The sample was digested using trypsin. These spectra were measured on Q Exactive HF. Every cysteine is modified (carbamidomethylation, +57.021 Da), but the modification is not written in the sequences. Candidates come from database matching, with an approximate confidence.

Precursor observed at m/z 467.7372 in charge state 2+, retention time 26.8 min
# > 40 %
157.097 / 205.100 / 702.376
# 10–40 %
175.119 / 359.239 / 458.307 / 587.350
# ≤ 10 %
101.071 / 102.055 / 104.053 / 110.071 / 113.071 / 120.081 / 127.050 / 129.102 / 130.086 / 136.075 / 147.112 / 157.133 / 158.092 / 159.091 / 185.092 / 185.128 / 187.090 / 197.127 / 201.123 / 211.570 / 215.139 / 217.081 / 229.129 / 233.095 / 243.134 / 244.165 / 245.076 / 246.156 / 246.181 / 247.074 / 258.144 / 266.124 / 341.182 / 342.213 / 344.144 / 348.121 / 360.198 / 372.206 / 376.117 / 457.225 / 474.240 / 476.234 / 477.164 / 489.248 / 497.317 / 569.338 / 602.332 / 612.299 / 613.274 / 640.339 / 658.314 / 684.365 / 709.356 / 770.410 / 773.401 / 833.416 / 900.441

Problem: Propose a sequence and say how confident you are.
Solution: TMDEVIAR (99%)

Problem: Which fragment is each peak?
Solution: y6 702.376, a2 205.100, y5 587.350, y4 458.307, y1 175.119, y3 359.239, internal DEV 344.144, b2 233.095, y7 833.416, internal DE 245.076, M immonium 104.053, b3 348.121, y2 246.156, E immonium 102.055, internal MD 247.074, y3-NH3 342.213, y2-NH3 229.129, y5-H2O 569.338, y6-H2O 684.365, internal DEVI 457.225, internal MDE 376.117, y1-NH3 158.092, b4 477.164, internal DE-CO 217.081, internal IA-CO 157.133, internal IA 185.128

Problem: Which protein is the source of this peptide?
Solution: Retinal dehydrogenase 1-like (LOC116289168, A0A6P8HH62, Actinia tenebrosa), residues 400 to 407.

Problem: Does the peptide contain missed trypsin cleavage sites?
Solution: No missed sites.

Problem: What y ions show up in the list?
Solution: y1, y2, y3, y4, y5, y6 and y7.

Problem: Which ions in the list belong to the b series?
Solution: b2, b3 and b4.